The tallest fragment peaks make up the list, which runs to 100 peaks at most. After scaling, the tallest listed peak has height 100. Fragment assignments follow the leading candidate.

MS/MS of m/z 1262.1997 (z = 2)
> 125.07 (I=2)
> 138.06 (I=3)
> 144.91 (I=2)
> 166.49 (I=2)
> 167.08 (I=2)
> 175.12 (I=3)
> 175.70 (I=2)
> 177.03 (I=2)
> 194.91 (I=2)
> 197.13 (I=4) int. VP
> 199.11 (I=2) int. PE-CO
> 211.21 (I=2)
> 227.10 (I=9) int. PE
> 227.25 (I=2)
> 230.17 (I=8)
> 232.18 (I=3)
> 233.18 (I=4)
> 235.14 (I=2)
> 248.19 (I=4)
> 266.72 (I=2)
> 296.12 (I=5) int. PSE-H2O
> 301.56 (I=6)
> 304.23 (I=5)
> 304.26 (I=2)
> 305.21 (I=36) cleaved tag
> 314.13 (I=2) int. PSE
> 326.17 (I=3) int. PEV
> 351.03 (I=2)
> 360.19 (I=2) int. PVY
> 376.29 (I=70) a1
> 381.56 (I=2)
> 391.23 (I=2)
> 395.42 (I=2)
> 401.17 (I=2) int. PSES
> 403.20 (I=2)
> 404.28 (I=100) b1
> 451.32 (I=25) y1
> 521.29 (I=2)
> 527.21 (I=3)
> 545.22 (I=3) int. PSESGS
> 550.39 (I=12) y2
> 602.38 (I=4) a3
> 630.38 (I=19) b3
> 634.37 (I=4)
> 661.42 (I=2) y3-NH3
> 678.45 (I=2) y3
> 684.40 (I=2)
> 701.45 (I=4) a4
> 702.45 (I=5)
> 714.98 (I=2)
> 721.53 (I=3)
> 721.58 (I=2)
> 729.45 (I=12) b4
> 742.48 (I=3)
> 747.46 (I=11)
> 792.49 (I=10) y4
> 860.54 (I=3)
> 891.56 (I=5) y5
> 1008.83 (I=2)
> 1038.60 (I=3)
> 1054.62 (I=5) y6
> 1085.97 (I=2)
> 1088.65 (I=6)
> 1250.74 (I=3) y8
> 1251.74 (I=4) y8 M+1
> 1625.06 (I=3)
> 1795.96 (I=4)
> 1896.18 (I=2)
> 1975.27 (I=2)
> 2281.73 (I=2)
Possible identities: {"(tmtpro)-VPEVPSESGSPVYVNQVK(tmtpro)": 0.99}
Modified residues: a TMTpro tag on the N-terminus and a TMTpro tag on K18 | Precursor neutral mass: 2522.385 Da

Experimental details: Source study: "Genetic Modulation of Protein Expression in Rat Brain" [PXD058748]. The biological material was derived from Rattus norvegicus. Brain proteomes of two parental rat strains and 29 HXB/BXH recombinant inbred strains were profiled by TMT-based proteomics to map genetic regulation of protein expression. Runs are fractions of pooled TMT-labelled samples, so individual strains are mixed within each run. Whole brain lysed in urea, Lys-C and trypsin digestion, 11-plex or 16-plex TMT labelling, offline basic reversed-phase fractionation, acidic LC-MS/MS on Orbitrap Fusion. Conditions of this sample: material: whole brain. Digestion: trypsin. Spectra were acquired by HCD fragmentation; the instrument was Orbitrap Fusion.